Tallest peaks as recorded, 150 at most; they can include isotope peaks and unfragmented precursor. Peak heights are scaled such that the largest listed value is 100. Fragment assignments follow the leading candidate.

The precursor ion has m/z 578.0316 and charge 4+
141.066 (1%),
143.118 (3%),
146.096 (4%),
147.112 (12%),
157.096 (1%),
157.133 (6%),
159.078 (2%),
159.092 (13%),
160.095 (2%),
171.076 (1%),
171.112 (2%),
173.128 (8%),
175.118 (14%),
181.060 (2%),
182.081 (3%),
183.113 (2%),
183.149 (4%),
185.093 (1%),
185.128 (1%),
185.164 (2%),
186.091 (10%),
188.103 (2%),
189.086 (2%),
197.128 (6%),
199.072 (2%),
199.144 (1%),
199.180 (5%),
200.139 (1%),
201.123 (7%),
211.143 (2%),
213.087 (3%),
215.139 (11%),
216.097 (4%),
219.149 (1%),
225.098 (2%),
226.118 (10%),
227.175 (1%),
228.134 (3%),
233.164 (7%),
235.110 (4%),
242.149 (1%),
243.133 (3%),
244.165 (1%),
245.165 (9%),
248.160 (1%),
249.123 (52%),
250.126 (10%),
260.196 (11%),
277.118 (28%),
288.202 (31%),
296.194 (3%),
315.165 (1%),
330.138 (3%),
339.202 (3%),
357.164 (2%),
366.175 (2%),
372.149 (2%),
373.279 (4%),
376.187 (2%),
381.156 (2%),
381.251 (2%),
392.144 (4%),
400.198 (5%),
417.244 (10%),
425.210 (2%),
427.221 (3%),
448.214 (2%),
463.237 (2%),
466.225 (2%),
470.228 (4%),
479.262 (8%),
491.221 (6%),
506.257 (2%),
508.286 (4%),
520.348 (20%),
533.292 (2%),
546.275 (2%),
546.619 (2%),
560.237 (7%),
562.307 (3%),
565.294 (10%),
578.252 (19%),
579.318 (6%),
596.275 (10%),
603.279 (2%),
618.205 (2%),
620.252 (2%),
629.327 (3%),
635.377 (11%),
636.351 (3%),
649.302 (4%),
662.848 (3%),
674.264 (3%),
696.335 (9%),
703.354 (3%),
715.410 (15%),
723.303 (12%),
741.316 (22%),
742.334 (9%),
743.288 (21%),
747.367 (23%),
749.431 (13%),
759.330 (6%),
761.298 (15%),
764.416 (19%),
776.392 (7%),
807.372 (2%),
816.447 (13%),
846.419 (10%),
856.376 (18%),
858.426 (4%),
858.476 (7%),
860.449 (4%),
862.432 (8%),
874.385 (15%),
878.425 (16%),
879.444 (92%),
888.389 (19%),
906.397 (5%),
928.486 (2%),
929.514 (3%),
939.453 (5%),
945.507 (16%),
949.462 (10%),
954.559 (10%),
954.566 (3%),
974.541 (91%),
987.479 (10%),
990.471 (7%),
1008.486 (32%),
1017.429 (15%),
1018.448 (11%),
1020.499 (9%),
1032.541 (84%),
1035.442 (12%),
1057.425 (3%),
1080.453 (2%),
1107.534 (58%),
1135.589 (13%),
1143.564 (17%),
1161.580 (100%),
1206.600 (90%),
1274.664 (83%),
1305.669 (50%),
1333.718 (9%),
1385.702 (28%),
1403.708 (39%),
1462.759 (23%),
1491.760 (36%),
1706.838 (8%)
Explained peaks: y1 (175.118) | y2 (288.202) | y3 (417.244) | y7 (858.476) | y8 (945.507) | y9 (1032.541) | y10 (1161.580) | y11 (1274.664) | y12 (1403.708) | b2 (243.133) | b6 (759.330) | b7 (906.397) | b8 (1035.442) | y8-NH3 (928.486) | y10-H2O (1143.564) | y11-NH3++ (629.327) | y12-H2O (1385.702) | b4-H2O (491.221) | b6-H2O (741.316) | b7-H2O (888.389) | b8-H2O (1017.429) | a2 (215.139)
Assignment: ELEHSYFELESSGLRDEIR (confidence 99%)
Modified residues: none | Calculated mass: 2308.0972 Da | Error: +0.1 ppm | Bonds covered: 11 of 18 | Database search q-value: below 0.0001 | Organism: Homo sapiens | Order not shown by the fragments: E1-L2, E3-Y6, G13-D16

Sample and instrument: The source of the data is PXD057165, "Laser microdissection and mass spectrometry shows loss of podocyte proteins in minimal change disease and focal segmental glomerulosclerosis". Sample source (organism): Homo sapiens. The sample: material: kidney glomeruli (laser-microdissected, FFPE biopsy); clinical group: membranous nephropathy. The digesting enzyme was trypsin. Measurements were performed with Q Exactive as the instrument.